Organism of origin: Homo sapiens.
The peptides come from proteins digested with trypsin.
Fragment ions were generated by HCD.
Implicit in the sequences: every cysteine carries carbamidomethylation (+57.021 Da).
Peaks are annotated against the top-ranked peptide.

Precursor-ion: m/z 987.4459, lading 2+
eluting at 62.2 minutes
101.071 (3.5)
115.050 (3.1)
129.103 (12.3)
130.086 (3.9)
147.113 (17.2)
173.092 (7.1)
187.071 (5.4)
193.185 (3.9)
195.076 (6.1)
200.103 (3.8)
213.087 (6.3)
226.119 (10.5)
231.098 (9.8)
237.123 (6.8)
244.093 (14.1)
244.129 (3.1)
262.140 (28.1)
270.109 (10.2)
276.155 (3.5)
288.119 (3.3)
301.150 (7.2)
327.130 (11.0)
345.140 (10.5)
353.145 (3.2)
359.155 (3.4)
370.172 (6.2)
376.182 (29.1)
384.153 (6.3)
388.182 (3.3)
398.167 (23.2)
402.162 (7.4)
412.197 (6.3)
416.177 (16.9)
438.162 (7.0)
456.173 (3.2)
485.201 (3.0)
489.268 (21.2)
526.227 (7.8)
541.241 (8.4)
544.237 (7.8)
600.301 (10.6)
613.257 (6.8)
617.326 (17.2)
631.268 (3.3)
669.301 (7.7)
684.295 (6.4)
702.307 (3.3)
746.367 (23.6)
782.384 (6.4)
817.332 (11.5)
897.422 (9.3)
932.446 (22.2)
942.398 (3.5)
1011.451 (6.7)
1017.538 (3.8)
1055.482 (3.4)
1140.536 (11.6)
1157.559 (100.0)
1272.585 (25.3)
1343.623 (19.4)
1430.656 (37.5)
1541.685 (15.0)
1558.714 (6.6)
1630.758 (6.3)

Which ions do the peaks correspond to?
y1 147.11
y2 262.14
y3 376.18
y4 489.27
y5 617.33
y6 746.37
y7 932.45
y9 1157.56
y10 1272.59
y11 1343.62
y12 1430.66
y13 1558.71
b2 115.05
b3 244.09
b4 345.14
b5 416.18
b6 544.24
b7 631.27
b8 702.31
b9 817.33
y1-H2O 129.10
y1-NH3 130.09
y2-H2O 244.13
y3-NH3 359.16
y5-NH3 600.30
y9-NH3 1140.54
y13-NH3 1541.69
b4-H2O 327.13
b5-H2O 398.17
b6-H2O 526.23
b7-H2O 613.26
b8-H2O 684.30
a5 388.18
TA internal 173.09
GE internal 187.07
AQ internal 200.10
DP internal 213.09
PQ internal 226.12
ET internal 231.10
GET-H2O internal 270.11
GET internal 288.12
TAQ internal 301.15
QSAD internal 402.16
PQW internal 412.20
PQWE internal 541.24
PQWEQ internal 669.30
PQWEQL internal 782.38
imm(Q) 101.07

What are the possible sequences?
- GGETAQSADPQWEQLNN[Deamidated]K	98%

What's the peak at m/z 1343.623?
m/z 1343.623 represents y11, namely the last 11 residues (ADPQWEQLNNK), charge 1+.

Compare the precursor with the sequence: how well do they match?
The error is +0.5 ppm relative to the theoretical m/z of 987.4454.